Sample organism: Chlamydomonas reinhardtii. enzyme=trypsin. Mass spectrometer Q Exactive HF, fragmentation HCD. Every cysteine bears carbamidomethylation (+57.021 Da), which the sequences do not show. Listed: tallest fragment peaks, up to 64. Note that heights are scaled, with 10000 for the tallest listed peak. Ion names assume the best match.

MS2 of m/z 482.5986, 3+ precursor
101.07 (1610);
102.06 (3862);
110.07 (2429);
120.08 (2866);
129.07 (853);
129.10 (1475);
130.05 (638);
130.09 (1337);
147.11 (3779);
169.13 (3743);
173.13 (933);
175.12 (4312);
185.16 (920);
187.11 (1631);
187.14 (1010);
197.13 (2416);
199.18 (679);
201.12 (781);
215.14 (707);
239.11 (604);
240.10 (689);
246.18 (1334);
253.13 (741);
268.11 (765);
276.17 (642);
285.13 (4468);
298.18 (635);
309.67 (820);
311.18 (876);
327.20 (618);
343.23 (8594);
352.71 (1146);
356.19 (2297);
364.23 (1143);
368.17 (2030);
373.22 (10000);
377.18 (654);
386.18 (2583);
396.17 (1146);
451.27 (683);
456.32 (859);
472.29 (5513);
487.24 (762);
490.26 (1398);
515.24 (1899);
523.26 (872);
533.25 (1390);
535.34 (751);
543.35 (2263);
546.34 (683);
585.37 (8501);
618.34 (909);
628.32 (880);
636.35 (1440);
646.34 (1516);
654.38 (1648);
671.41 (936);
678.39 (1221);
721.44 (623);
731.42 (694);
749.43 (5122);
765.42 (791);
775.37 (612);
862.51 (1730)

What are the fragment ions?
147.11  y(1)
246.18  y(2)
343.23  y(3)
456.32  y(4)
543.35  y(5)
671.41  y(6)
285.13  b(2)
386.18  b(3)
533.25  b(4)
646.34  b(5)
775.37  b(6)
129.10  y(1)-18
130.09  y(1)-17
654.38  y(6)-17
327.20  y(6)-18^2
368.17  b(3)-18
515.24  b(4)-18
628.32  b(5)-18
618.34  a(5)
298.18  int. SLP
101.07  immonium Q
102.06  immonium E
110.07  immonium H
120.08  immonium F

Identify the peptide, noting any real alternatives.
FHTFLEQSLPVK (near certain, 99%)
Probable co-eluting peptide: ILHSINALLVPTR/3 at m/z 482.97, with y(1) 175.12, y(2) 276.17, b(3) 364.23, y(3) 373.22, b(4) 451.27, y(4) 472.29, y(5) 585.37, b(6) 678.39, b(7) 749.43, b(8) 862.51